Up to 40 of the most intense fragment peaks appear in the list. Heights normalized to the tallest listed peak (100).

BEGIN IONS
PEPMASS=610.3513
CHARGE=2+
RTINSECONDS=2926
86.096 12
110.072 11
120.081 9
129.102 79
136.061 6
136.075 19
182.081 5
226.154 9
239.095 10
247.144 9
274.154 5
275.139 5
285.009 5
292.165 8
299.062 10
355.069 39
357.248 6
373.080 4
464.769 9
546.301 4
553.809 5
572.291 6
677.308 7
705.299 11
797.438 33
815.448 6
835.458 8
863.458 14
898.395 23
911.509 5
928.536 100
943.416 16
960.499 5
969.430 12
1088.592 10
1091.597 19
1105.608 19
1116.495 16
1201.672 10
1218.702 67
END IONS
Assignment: KYPNRGFPKI
Est. probability: 0.99
Chemical formula: C58H90N16O13
Theoretical neutral mass: 1218.6873 Da
Mass error: +0.6 ppm
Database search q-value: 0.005
From protein: Methionine synthase (MTR, Q99707)
Protein's organism: Homo sapiens
Residues whose order the peaks leave open: P3-F7
Fragment annotation: 86.096 -> immonium L/I, 120.081 -> immonium F, 136.075 -> immonium Y, 274.154 -> b2-H2O+, 275.139 -> b2-NH3+, 292.165 -> b2+, 357.248 -> y3+, 464.769 -> y8++, 546.301 -> y9++, 572.291 -> int. PNRGF, 835.458 -> a7+, 863.458 -> b7+, 911.509 -> y8-NH3+, 928.536 -> y8+, 960.499 -> b8+, 1088.592 -> b9+, 1091.597 -> y9+

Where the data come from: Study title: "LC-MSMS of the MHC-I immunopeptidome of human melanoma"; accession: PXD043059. In terms of species, the sample is from Homo sapiens. Recorded for this sample: extract: MHC class I immunoprecipitated peptides. Data were acquired on peptides that had not been treated with a protease. The mass spectrometer was orbitrap.